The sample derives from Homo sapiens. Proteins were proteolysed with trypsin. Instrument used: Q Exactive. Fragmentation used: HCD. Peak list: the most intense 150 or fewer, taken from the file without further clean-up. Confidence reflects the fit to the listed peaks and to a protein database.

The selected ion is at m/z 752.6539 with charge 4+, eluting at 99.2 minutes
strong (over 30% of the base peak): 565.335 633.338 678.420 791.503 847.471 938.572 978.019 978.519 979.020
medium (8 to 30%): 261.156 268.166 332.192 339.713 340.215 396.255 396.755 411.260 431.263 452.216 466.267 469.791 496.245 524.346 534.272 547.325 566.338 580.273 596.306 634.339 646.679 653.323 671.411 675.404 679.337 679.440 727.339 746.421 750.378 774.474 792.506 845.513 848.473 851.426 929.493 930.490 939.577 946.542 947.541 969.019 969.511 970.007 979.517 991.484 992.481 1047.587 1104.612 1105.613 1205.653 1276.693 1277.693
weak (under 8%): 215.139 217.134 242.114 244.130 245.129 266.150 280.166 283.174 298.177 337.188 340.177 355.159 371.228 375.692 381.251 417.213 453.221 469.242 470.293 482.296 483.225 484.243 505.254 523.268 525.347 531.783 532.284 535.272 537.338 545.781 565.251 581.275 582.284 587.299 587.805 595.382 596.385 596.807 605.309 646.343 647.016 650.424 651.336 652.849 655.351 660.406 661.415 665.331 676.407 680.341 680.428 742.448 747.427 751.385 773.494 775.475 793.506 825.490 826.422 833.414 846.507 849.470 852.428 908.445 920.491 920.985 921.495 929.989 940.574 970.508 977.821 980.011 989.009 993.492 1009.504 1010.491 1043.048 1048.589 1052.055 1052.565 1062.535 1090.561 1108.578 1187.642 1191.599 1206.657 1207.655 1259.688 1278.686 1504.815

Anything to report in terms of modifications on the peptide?
No modifications to list.

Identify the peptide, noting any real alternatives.
DPVAPTVLIFPPAADQVATGTVTIVCVANK, probability 0.98

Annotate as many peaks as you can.
978.519: y20 2+ isotope
978.019: y20 2+
847.471: y8
979.020: y20 2+ 2nd isotope
565.335: int(PVAPTV)
633.338: y6
848.473: y8 isotope
534.272: y5
746.421: y7
580.273: int(PPAADQ)
969.019: y20-H2O 2+
411.260: int(PTVL)
1104.612: y11
524.346: int(PTVLI)
1205.653: y12
452.216: int(PPAAD)
946.542: y9
261.156: y2
332.192: y3
566.338: int(PVAPTV) isotope
929.493: y19 2+
979.517: y20 2+ 3rd isotope
431.263: y4
634.339: y6 isotope
1105.613: y11 isotope
1276.693: y13
1047.587: y10
1277.693: y13 isotope
930.490: y19 2+ 2nd isotope
466.267: int(PVAPT)
268.166: int(PVA)
671.411: int(PTVLIF)
947.541: y9 isotope
1206.657: y12 isotope
747.427: y7 isotope
929.989: y19 2+ isotope
920.491: y19-H2O 2+
849.470: y8 2nd isotope
581.275: int(PPAADQ) isotope
298.177: int(PTV)
535.272: y5 isotope
266.150: int(PPA)
337.188: int(PPAA)
1207.655: y12 2nd isotope
1048.589: y10 isotope
355.159: int(PAAD)
1278.686: y13 2nd isotope
280.166: int(PTV-H2O)
920.985: y19-H2O 2+ isotope
1187.642: y12-H2O
453.221: int(PPAAD) isotope
525.347: int(PTVLI) isotope
1504.815: b15
1043.048: y21-NH3 2+
244.130: y2-NH3

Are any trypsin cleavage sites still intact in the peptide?
No.

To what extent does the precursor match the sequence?
The computed m/z is 752.6598; the error is therefore -7.8 ppm.

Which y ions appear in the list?
y2, y3, y4, y5, y6, y7, y8, y9, y10, y11, y12, y13, y19 and y20.